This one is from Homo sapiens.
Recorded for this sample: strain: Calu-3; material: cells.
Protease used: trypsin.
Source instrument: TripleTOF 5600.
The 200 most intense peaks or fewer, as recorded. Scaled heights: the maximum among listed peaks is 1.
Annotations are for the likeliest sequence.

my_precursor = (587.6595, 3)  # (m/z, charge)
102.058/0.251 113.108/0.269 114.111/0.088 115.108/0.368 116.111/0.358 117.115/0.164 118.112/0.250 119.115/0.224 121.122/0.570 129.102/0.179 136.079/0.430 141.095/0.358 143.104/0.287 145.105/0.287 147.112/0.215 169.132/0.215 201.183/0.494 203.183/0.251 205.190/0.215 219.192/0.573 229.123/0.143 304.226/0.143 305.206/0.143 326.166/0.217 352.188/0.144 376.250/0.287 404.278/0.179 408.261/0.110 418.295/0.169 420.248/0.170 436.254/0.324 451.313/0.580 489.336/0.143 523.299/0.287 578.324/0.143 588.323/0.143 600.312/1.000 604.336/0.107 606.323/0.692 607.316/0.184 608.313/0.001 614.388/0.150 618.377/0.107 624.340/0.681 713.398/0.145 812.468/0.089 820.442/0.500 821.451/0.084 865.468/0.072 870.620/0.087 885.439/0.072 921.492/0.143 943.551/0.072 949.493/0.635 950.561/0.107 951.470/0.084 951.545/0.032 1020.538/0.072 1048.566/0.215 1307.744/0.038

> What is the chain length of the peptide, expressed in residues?
Number of residues: 10.

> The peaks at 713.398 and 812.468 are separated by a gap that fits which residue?
A residue mass of 99.068, that of valine (V), matches the observed gap of 99.070.

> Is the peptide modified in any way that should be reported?
Yes, list an iTRAQ 8-plex tag on the N-terminus, methylthio (MMTS) blocking on C9 and an iTRAQ 8-plex tag on K10.

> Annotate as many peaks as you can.
451.313: y1 | 600.312: y2 | 713.398: y3 | 812.468: y4 | 436.254: b1 | 624.340: b3 | 820.442: b5 | 949.493: b6 | 1048.566: b7 | 606.323: b3-H2O | 408.261: a1 | 113.108: tag reporter | 114.111: tag reporter | 115.108: tag reporter | 116.111: tag reporter | 117.115: tag reporter | 118.112: tag reporter | 119.115: tag reporter | 121.122: tag reporter | 821.451: b5 isotope

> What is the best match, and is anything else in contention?
(+304.21)-MSTPVEVLC(+45.99)K(+304.21)
Probability correct: 99%
Other possibilities: nothing close